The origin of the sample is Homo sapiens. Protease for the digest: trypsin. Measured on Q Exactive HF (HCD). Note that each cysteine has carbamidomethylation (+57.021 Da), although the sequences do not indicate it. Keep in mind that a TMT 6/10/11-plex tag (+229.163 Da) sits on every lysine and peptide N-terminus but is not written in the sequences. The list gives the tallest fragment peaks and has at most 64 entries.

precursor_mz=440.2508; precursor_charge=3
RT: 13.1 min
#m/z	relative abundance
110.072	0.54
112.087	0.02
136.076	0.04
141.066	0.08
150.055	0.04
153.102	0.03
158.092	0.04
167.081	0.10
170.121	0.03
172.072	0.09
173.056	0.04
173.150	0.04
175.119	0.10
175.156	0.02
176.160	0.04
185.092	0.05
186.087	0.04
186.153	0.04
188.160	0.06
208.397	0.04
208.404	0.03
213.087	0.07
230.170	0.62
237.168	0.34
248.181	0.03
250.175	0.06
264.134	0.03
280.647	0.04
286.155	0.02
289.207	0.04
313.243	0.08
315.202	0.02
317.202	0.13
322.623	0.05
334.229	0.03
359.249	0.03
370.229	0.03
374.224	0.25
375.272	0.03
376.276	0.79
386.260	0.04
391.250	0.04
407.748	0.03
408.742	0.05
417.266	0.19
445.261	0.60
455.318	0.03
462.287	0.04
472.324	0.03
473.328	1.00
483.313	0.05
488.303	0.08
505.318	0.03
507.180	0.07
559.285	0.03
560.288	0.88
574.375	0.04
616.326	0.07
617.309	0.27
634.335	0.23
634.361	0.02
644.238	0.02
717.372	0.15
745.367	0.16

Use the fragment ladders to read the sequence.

Neutral precursor mass: 1317.731 Da, from m/z 440.2508 at charge 3+.

The y ions, taken from the C-terminus, build up from water plus a proton (19.018):
y1 376.276: +357.258 = K(+229.16)
y2 473.328: +97.052 = P
y3 574.375: +101.047 = T
End of the y ladder to MH+: 744.36 = a gap of unknown composition

b ladder, read from the N-terminal end, beginning with a proton (1.007):
b1 317.202: +316.195 = S with the terminal +229.16
b2 374.224: +57.022 = G
b3 445.261: +71.037 = A
b4 560.288: +115.027 = D
b5 617.309: +57.021 = G
b6 745.367: +128.058 = Q
Gap between the last b ion and the whole peptide (MH+, less water): 555.36 = a gap of unknown composition

The match is the peptide SGADGQTPK. Its calculated mass is 1317.729 Da.

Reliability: secure, 99%
Annotated peaks:
* 376.276 = y1
* 473.328 = y2
* 237.168 = y2(2+)
* 574.375 = y3
* 317.202 = b1
* 374.224 = b2
* 445.261 = b3
* 560.288 = b4
* 617.309 = b5
* 745.367 = b6
* 359.249 = y1-NH3
* 455.318 = y2-H2O
* 289.207 = a1
* 417.266 = a3
* 717.372 = a6
* 158.092 = int. GQ-CO
* 173.056 = int. DG
* 186.087 = int. GQ
* 230.170 = cleaved tag